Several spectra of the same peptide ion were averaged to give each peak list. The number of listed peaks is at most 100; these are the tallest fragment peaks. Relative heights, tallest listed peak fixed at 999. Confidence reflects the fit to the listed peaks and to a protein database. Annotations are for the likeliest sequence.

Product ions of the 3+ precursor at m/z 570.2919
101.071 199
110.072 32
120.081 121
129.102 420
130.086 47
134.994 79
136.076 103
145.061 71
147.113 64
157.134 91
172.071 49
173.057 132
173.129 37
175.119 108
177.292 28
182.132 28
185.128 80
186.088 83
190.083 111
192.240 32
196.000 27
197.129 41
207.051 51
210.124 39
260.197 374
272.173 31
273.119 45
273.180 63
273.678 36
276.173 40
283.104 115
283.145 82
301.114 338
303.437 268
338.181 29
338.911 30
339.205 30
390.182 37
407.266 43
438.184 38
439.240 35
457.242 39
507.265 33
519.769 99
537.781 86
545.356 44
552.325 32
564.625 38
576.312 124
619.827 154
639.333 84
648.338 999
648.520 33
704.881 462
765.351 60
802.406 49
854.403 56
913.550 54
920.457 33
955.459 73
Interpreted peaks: 101.071 = Q immonium; 136.076 = Y immonium; 145.061 = a2; 173.057 = b2; 175.119 = y1; 186.088 = internal GQ; 273.119 = a3; 273.180 = y4++; 273.678 = y4++ isotope; 283.104 = b3-H2O; 301.114 = b3; 519.769 = y9++; 545.356 = y4; 576.312 = y10++; 619.827 = y11++; 639.333 = y12-H2O++; 648.338 = y12++; 704.881 = y13++; 920.457 = y8-NH3
Call: DGQLGSLTGGYDRTLR
Match confidence: near certain, 99%
Next best: n/a
Chemical formula: C71H117N23O26
Matched intensity: 53%
Bonds covered: 8 of 15
Order not shown by the fragments: D1-G2, T8-D12, R13-L15

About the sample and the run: The specimen is from Escherichia coli. Method used for fragmentation: HCD.